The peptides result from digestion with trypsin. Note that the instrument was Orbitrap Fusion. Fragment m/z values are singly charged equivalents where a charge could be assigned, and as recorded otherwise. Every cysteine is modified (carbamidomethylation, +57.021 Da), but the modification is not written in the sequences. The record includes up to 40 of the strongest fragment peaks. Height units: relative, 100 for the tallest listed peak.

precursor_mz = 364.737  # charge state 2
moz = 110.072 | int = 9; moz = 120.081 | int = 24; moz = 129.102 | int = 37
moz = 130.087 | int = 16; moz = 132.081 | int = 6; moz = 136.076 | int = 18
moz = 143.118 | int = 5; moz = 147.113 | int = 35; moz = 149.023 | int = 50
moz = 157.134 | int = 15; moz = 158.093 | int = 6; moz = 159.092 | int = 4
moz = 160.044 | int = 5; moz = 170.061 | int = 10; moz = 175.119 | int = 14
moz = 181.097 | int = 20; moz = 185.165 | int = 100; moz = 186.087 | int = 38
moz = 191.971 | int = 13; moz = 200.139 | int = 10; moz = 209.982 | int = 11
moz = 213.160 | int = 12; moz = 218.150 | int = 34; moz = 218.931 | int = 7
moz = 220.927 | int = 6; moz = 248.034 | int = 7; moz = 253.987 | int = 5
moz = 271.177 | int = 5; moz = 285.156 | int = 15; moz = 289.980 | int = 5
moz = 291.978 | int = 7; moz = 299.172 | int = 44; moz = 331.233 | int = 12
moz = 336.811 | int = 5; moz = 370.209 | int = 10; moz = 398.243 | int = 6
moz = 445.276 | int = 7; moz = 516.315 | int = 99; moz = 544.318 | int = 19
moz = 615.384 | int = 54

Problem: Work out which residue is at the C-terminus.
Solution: Lysine, symbol K.

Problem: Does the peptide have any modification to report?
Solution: No.

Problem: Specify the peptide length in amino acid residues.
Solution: The peptide is 7 residues long.

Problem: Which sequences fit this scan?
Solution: IVANLAK (prob. 99%)

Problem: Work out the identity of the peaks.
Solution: y1+ = 147.11, y2+ = 218.15, y3+ = 331.23, y4+ = 445.28, y5+ = 516.32, y6+ = 615.38, b2+ = 213.16, b4+ = 398.24, y1-H2O+ = 129.10, y1-NH3+ = 130.09, y2-H2O+ = 200.14, a2+ = 185.17, internal-AN-CO = 158.09, internal-AN = 186.09, internal-VAN = 285.16, internal-ANL = 299.17, internal-ANLA = 370.21

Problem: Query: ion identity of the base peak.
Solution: Peak m/z 185.165 -> a2+: the first 2 residues (IV), charge 1+, minus CO.